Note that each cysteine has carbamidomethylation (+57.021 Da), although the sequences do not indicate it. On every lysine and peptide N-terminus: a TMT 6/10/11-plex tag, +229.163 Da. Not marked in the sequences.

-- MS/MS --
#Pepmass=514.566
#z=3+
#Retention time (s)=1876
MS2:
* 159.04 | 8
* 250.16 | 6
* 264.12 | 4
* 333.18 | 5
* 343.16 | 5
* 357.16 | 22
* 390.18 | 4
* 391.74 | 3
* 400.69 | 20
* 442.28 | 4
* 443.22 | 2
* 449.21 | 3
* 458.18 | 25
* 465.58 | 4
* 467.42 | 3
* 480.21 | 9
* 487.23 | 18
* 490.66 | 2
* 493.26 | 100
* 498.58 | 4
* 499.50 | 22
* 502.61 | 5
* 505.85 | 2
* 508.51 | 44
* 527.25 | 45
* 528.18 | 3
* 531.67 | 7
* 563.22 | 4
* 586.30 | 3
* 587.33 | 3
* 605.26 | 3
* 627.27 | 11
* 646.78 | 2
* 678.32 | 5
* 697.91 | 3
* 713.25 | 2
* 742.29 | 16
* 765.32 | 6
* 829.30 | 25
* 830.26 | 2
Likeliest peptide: CHWSDM[Oxidation]FTGR
Est. probability: 99%
Mods: oxidation on M6 | Calculated monoisotopic mass: 1540.6754 Da | Share of listed intensity explained: 51% | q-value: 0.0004 | Protein match: Ran GTPase-activating protein 1 (RANGAP1, P46060) | Neutral mass: 1540.676 Da | Order taken from the database: T8-R10
Assignments:
159.04 immonium W
264.12 b2²⁺
333.18 y3
357.16 b3²⁺
390.18 b1
400.69 b4²⁺
449.21 b5-H2O²⁺
458.18 b5²⁺
480.21 y4
499.50 y8-H2O²⁺ or y8-NH3²⁺
527.25 b2
528.18 b2 13C
531.67 b6²⁺
605.26 b7²⁺
627.27 y5
646.78 b8-H2O²⁺
713.25 b3
742.29 y6
829.30 y7
830.26 y7 13C

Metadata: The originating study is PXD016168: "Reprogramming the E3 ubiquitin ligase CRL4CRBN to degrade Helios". In terms of species, the sample is from Homo sapiens. For digestion, trypsin was used. Acquisition details: instrument Orbitrap Fusion Lumos, fragmentation CID. Fragment tolerance: 0.5 m/z.